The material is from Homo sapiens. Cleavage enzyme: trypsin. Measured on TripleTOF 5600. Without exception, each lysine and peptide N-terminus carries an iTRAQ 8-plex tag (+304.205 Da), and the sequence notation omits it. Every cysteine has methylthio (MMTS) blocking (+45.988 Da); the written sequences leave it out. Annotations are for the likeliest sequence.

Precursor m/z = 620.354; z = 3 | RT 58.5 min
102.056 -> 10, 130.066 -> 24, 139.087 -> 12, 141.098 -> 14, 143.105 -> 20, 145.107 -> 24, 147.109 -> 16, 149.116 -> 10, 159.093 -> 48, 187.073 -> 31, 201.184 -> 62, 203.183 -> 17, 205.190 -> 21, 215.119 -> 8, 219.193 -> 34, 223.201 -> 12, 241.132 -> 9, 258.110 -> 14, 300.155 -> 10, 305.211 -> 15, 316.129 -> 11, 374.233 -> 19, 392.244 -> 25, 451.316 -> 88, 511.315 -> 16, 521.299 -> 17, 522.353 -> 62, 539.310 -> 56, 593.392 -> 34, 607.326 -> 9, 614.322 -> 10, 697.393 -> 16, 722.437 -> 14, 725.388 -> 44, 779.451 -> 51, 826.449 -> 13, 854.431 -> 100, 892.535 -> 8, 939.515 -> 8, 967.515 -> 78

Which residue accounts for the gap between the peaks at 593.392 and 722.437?
The separation is 129.045, consistent with glutamate (E) at residue mass 129.043.

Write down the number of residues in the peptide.
It has 11 residues.

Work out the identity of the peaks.
451.32,y(1)+ +K
522.35,y(2)+ +A
593.39,y(3)+ +A
722.44,y(4)+ +E
779.45,y(5)+ +G
892.54,y(6)+ +I
392.24,b(1)+ +S
539.31,b(2)+ +F
725.39,b(3)+ +W
854.43,b(4)+ +E
967.52,b(5)+ +L
521.30,b(2)-H2O+
511.32,a(2)+
697.39,a(3)+
939.52,a(5)+
258.11,internal-GEA
300.16,internal-IGE
316.13,internal-WE
102.06,Imm-E
159.09,Imm-W
305.21,intact tag

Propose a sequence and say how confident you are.
SFWELIGEAAK
Reliability: secure, 99%

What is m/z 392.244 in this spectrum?
Peak at m/z 392.244, assigned b(1)+: the first residue (S), charge 1+.

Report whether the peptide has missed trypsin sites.
The peptide contains none.